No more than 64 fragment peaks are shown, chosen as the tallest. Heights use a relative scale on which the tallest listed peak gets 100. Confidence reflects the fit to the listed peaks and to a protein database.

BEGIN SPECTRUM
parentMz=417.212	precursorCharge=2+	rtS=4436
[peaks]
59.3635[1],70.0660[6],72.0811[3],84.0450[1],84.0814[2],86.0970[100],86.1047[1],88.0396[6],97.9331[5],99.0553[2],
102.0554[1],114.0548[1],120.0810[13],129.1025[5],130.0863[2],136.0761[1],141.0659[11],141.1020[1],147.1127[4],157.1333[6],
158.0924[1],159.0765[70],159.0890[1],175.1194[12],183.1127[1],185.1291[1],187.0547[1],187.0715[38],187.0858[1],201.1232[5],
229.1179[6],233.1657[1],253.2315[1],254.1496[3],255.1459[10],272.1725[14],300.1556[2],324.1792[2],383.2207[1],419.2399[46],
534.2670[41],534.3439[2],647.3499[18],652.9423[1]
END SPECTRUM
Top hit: DALDFPR
Confidence: very high, 99%
Next best: none
Elemental formula: C37H56N10O12
Monoisotopic mass: 832.4079 Da
Explained intensity: 88%
Bonds covered: 5 of 6
Protein's organism: Nematostella vectensis
Precursor neutral mass: 832.409 Da
Fragment ions: 175.1194 y1, 272.1725 y2, 419.2399 y3, 534.2670 y4, 647.3499 y5, 324.1792 y5 2+, 187.0715 b2, 300.1556 b3, 158.0924 y1-NH3, 255.1459 y2-NH3, 88.0396 a1, 159.0765 a2, 157.1333 int. AL-CO, 185.1291 int. AL, 201.1232 int. LD-CO, 229.1179 int. LD, 70.0660 Imm-P, 86.0970 Imm-L/I, 120.0810 Imm-F

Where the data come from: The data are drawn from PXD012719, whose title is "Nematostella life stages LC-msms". Source species: Nematostella vectensis. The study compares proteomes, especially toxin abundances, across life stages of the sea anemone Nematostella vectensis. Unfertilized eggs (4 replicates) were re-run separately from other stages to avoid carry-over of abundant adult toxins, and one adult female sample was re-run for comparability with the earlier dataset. Proteins were digested with trypsin. Fragment spectra were generated by HCD and measured on Q Exactive.